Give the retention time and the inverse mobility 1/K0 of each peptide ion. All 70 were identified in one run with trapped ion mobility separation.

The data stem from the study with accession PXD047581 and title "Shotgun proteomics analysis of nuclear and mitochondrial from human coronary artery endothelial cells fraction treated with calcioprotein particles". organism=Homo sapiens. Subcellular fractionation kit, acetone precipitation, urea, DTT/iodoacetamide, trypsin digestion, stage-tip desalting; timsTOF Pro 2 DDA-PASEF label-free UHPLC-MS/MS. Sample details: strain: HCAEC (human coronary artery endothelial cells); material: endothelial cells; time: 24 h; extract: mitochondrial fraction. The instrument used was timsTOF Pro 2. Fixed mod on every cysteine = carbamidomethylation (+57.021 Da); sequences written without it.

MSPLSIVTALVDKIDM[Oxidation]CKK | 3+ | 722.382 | 51.8 min | 0.961
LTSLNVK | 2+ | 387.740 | 12.5 min | 0.732
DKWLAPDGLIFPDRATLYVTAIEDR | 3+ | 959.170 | 49.4 min | 1.028
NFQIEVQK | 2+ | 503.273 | 18.9 min | 0.828
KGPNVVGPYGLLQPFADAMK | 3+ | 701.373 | 46.8 min | 0.869
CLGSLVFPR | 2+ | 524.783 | 32.5 min | 0.846
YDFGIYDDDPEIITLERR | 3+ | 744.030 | 43.2 min | 0.949
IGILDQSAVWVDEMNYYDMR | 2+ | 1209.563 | 51.3 min | 1.280
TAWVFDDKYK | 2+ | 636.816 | 23.1 min | 0.957
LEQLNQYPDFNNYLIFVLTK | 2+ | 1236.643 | 52.6 min | 1.337
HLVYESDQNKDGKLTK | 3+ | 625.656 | 8.4 min | 0.851
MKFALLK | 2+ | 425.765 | 22.3 min | 0.774
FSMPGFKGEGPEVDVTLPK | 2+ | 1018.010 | 40.6 min | 1.159
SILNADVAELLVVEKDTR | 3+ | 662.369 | 45.4 min | 0.924
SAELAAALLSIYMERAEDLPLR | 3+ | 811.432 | 52.2 min | 1.038
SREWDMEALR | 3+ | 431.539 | 20.8 min | 0.750
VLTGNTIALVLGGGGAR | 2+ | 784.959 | 42.4 min | 1.044
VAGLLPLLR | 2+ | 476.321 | 41.9 min | 0.821
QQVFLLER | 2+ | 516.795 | 27.4 min | 0.861
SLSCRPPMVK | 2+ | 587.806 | 12.1 min | 0.894
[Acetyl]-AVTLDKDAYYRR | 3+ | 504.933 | 19.7 min | 0.790
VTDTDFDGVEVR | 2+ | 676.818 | 23.4 min | 0.931
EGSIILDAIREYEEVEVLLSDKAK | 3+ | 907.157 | 52.8 min | 1.112
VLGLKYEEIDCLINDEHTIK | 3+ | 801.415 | 40.5 min | 1.060
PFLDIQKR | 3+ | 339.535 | 17.0 min | 0.711
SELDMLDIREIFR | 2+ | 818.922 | 48.2 min | 1.090
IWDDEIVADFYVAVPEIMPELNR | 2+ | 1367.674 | 53.9 min | 1.355
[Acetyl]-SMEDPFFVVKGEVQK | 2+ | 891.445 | 43.4 min | 1.105
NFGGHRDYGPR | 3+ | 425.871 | 7.7 min | 0.730
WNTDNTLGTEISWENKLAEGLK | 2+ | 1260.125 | 44.5 min | 1.292
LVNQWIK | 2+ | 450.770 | 21.1 min | 0.791
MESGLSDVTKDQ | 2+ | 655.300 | 15.5 min | 0.904
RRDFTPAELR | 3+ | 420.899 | 11.4 min | 0.756
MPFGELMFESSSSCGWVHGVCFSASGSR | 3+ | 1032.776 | 47.7 min | 1.058
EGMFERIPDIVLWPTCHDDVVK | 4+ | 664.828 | 47.4 min | 0.913
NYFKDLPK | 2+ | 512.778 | 16.4 min | 0.861
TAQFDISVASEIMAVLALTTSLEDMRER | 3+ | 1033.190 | 54.6 min | 1.209
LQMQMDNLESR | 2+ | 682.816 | 23.0 min | 0.934
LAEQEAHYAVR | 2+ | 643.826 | 10.4 min | 0.958
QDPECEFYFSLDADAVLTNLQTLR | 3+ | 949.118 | 53.0 min | 1.159
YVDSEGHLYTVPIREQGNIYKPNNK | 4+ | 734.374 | 23.2 min | 0.955
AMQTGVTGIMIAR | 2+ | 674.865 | 29.4 min | 0.953
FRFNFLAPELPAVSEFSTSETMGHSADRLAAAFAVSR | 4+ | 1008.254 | 50.7 min | 1.128
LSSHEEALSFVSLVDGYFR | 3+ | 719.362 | 50.4 min | 1.007
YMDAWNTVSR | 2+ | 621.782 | 23.1 min | 0.893
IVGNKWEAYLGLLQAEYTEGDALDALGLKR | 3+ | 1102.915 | 51.1 min | 1.279
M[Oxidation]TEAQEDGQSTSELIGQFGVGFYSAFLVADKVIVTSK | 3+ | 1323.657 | 53.8 min | 1.269
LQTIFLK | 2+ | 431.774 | 27.6 min | 0.783
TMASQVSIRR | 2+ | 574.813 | 10.0 min | 0.901
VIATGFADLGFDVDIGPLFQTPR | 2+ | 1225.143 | 53.1 min | 1.276
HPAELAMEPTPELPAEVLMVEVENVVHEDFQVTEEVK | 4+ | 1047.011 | 54.5 min | 1.006
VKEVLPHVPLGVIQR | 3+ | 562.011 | 30.4 min | 0.799
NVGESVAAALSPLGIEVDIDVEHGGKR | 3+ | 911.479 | 45.7 min | 1.051
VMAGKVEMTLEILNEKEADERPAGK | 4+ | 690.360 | 31.0 min | 0.925
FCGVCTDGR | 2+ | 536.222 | 11.2 min | 0.820
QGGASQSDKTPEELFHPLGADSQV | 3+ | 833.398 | 33.4 min | 0.921
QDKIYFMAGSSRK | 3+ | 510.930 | 12.8 min | 0.797
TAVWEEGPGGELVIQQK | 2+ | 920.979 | 34.6 min | 1.093
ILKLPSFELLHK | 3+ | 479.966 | 37.0 min | 0.800
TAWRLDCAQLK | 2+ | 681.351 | 22.1 min | 0.954
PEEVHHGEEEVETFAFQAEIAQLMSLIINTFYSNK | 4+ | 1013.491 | 54.6 min | 1.050
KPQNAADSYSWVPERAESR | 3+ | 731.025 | 17.2 min | 0.973
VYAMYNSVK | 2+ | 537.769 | 15.7 min | 0.866
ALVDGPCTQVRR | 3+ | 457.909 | 12.7 min | 0.759
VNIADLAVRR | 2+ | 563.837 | 21.7 min | 0.908
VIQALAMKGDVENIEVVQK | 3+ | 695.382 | 32.7 min | 0.937
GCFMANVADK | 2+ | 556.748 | 17.3 min | 0.863
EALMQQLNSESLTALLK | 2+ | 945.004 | 48.4 min | 1.156
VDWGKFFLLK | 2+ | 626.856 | 45.6 min | 0.943
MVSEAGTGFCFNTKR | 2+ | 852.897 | 20.5 min | 1.140